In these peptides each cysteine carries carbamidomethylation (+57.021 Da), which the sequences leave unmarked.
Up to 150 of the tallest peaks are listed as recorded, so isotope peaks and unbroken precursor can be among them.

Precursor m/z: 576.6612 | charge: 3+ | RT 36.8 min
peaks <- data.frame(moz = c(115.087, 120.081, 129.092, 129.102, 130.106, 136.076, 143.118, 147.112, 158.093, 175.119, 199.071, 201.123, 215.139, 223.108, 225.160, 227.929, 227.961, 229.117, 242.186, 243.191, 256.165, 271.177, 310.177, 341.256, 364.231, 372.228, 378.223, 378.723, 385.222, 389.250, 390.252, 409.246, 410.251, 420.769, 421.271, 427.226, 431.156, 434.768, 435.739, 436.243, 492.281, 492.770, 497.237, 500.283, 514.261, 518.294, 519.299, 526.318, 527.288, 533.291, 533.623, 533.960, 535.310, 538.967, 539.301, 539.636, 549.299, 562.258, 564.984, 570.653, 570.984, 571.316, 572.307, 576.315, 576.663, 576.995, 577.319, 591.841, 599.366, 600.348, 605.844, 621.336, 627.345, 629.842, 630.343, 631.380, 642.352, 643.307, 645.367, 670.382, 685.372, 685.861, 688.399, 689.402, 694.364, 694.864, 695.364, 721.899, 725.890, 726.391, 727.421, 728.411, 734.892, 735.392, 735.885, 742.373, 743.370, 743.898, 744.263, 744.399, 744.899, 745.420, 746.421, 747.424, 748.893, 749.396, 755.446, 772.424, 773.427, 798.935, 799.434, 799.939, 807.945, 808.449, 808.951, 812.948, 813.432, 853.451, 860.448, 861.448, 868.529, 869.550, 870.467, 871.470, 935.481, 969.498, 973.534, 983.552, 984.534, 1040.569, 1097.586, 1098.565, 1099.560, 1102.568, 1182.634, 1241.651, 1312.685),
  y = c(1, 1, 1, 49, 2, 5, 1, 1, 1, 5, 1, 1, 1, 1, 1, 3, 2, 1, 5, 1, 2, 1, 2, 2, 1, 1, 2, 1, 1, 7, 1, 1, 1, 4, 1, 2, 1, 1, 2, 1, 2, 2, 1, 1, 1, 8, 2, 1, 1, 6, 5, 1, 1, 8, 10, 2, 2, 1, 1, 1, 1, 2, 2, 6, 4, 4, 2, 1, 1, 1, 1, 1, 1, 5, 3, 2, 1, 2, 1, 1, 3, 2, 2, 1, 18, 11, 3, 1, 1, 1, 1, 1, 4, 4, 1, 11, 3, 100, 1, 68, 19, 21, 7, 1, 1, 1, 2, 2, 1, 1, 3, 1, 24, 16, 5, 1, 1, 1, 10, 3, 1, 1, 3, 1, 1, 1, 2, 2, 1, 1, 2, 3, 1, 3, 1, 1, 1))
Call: LKVEREIDGGLETLR - near certain, 99%
Modifications: none; Molecular formula: C74H130N22O25; Monoisotopic mass: 1726.9577 Da; Error: +2.3 ppm; Share of listed intensity explained: 72%; Bonds covered: 13 of 14; Observed mass: 1726.962 Da; Stretches of unproven order: T13-L14
Fragment annotation: 158.093: y1-NH3; 175.119: y1; 201.123: internal VE-CO; 215.139: internal TL; 225.160: b2-NH3; 229.117: internal VE; 242.186: b2; 243.191: b2 isotope; 271.177: y2-NH3; 341.256: b3; 372.228: y3-NH3; 378.223: b6 2+; 378.723: b6 2+ isotope; 385.222: internal VER; 389.250: y3; 390.252: y3 isotope; 434.768: b7 2+; 492.281: b8 2+; 500.283: y4-H2O; 514.261: internal VERE; 518.294: y4; 519.299: y4 isotope; 538.967: y14 3+; 539.301: y14 3+ isotope; 539.636: y14 3+ 2nd isotope; 549.299: b10 2+; 570.653: parent-H2O 3+; 570.984: parent-NH3 3+; 571.316: parent-NH3 3+ isotope; 576.663: parent 3+; 576.995: parent 3+ isotope; 605.844: b11 2+; 621.336: y11-NH3 2+; 629.842: y11 2+; 630.343: y11 2+ isotope; 631.380: y5; 670.382: y6-H2O; 688.399: y6; 689.402: y6 isotope; 694.364: y12 2+; 694.864: y12 2+ isotope; 695.364: y12 2+ 2nd isotope; 734.892: y13-H2O 2+; 735.392: y13-H2O 2+ isotope; 743.898: y13 2+; 744.399: y13 2+ isotope; 744.899: y13 2+ 2nd isotope; 745.420: y7; 746.421: y7 isotope; 747.424: y7 2nd isotope; 755.446: b6; 798.935: y14-H2O 2+; 799.434: y14-NH3 2+; 799.939: y14-NH3 2+ isotope; 807.945: y14 2+; 808.449: y14 2+ isotope; 808.951: y14 2+ 2nd isotope; 860.448: y8; 861.448: y8 isotope; 868.529: b7; 973.534: y9; 983.552: b8; 1040.569: b9; 1097.586: b10; 1102.568: y10; 1241.651: y11-NH3

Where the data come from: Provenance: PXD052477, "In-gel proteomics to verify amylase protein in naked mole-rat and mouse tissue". Species in the dataset: Mus musculus and Heterocephalus glaber. Sample conditions: extract: in-gel tryptic digest. The peptides result from digestion with trypsin. Run on Orbitrap Exploris 480, fragmented with HCD.